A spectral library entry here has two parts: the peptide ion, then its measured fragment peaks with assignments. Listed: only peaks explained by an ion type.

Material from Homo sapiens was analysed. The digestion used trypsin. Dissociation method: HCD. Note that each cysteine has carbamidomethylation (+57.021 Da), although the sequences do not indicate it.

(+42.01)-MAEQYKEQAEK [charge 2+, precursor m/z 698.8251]
102.054=39 immonium E
104.053=44 immonium M
129.102=153 y1-H2O
130.086=58 y1-NH3
146.063=337 a1
147.113=215 y1
201.088=28 int. AE
217.100=195 a2
227.084=308 b2-H2O
245.095=251 b2
258.144=73 y2-H2O
276.155=87 y2
329.143=36 int. AEQ
347.192=58 y3
374.137=153 b3
457.238=31 y4-H2O
475.251=66 y4
502.197=101 b4
503.740=41 y8-NH3++
512.255=55 y8++
567.764=40 y9-H2O++
568.273=38 y9-NH3++
576.777=56 y9++
604.295=132 y5
612.298=119 y10++
665.257=51 b5
689.817=1000 p-H2O++
732.389=201 y6
895.448=297 y7
922.401=45 b7
1006.470=66 y8-NH3
1023.507=162 y8
1032.452=31 b8-H2O
1050.450=36 b8
1121.481=29 b9
1134.550=46 y9-H2O
1152.548=387 y9
1223.591=143 y10
Est. probability: 99%